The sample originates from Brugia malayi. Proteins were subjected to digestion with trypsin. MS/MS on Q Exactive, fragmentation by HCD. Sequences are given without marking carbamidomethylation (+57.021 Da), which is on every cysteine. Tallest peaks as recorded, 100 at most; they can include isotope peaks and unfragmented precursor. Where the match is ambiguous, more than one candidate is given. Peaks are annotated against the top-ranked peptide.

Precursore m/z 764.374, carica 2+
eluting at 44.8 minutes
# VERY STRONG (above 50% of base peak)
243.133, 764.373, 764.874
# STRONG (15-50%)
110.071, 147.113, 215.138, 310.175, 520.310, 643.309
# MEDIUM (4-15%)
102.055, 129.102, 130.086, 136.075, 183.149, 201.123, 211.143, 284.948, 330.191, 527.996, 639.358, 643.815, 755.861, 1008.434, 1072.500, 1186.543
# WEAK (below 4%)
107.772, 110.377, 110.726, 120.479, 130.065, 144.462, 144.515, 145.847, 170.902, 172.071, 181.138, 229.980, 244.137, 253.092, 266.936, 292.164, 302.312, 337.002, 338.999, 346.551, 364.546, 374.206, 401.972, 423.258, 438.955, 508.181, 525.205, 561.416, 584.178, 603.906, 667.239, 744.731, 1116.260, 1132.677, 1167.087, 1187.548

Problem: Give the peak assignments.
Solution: y1 +K = 147.113, y2 +Y = 310.175, y3 +L = 423.258, y4 +P = 520.310, y9 = 1072.500, y10 +N = 1186.543, y11++ +V = 643.309, b2 +LE = 243.133, b9 = 1008.434, y1-H2O = 129.102, y1-NH3 = 130.086, y2-H2O = 292.164, a2 = 215.138, precursor-NH3++ = 755.861, precursor++ = 764.373, internal-NG = 172.071, internal-PL-CO = 183.149, internal-PL = 211.143, internal-DH = 253.092, internal-PLY = 374.206, imm(E) = 102.055, imm(H) = 110.071, imm(Y) = 136.075, b2 13C = 244.137, y11++ 13C = 643.815, precursor++ 13C = 764.874, y10 13C = 1187.548

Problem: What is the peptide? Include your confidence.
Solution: LEVNGENDHPLYK [99%]

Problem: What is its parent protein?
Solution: Cuticular glutathione peroxidase (P67877), residues 141 to 153; it is shared, with other genes numbering 1.

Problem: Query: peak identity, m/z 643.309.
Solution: The peak at m/z 643.309 is y11++: the last 11 residues (VNGENDHPLYK), charge 2+.

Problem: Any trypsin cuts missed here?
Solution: Missed cleavages: none.

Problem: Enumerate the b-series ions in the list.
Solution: b2 and b9.